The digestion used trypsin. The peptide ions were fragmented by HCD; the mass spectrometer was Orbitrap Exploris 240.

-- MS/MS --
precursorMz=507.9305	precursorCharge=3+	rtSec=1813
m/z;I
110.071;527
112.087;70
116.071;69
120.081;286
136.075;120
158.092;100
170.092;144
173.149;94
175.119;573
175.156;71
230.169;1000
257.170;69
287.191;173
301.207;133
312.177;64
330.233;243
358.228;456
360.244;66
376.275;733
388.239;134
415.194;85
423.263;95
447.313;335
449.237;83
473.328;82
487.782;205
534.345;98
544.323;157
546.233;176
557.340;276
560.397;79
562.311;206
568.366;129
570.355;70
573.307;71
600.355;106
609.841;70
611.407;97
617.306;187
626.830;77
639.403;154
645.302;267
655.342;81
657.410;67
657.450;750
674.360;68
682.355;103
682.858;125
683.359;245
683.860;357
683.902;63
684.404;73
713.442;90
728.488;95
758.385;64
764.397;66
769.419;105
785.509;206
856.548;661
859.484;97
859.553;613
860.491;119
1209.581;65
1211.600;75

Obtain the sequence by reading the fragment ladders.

The neutral mass is 1520.770 Da for the 3+ precursor at m/z 507.9305.

y ions, from the C-terminus, starting at water plus a proton (19.018):
y1 376.275: +357.257 = K(+229.16)
y2 447.313: +71.038 = A
y3 534.345: +87.032 = S
y5 764.397: +230.052 = possibly D + D
Subtract the last y ion from the whole peptide (MH+): 757.38 = a stretch of undetermined residues

With a proton (1.007) as the starting point, the b ladder from the N-terminus reads:
b(n) 415.194: +414.187 = a stretch of undetermined residues
b(n) 546.233: +131.039 = M
b(n) 645.302: +99.069 = V
b(n) 758.385: +113.083 = L/I

Sequence with mass gaps: [414.187]MVL[230.052]SAK[TMT6plex]. L is written for L/I.

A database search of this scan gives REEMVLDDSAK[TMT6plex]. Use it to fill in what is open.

Gap 414.187 -> REE (414.186)
Gap 230.052 -> DD (230.054)
Whole peptide: calculated 1520.771 Da, measured 1520.770.

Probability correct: 0.99
Assignments:
ion	m/z
imm. R-NH3	112.09
tag ion	230.17
y1	376.28
b3	415.19
y2	447.31
y3	534.35
b4	546.23
a5	617.31
b5	645.30
b6	758.39
y5	764.40